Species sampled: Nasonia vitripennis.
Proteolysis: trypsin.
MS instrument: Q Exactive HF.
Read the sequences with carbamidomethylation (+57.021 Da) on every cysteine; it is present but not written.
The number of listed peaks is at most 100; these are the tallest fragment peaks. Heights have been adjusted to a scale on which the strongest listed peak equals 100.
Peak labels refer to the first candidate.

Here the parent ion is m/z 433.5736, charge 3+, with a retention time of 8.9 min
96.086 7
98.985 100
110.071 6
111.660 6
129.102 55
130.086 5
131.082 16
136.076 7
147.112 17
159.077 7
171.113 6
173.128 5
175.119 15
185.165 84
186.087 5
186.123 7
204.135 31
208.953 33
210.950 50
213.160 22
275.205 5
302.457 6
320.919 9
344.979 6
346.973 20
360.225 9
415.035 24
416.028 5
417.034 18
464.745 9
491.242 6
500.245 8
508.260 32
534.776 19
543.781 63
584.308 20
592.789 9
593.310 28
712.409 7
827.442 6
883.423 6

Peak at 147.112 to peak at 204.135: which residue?
Taking the difference yields 57.023, in agreement with glycine (G), residue mass 57.021.

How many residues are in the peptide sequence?
It contains 13 residues.

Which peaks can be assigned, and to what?
| m/z | ion |
|---|---|
| 147.112 | y1 +K |
| 204.135 | y2 +G |
| 360.225 | y4 +GV |
| 584.308 | y6 +SH |
| 712.409 | y7 +K |
| 827.442 | y8 +D |
| 464.745 | y9²⁺ +T |
| 508.260 | y10²⁺ +S |
| 543.781 | y11²⁺ +A |
| 593.310 | y12²⁺ +V |
| 213.160 | b2 +IV |
| 129.102 | y1-H2O |
| 130.086 | y1-NH3 |
| 186.123 | y2-H2O |
| 534.776 | y11-H2O²⁺ |
| 185.165 | a2 |
| 131.082 | AS-CO internal |
| 159.077 | AS internal |
| 171.113 | VA internal |
| 110.071 | H immonium |

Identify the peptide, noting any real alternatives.
IVASTDKSHGVGK
Conf.: 99%

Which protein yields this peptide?
Uncharacterized protein (100121968, A0A7M7H4F3), residues 86 to 98.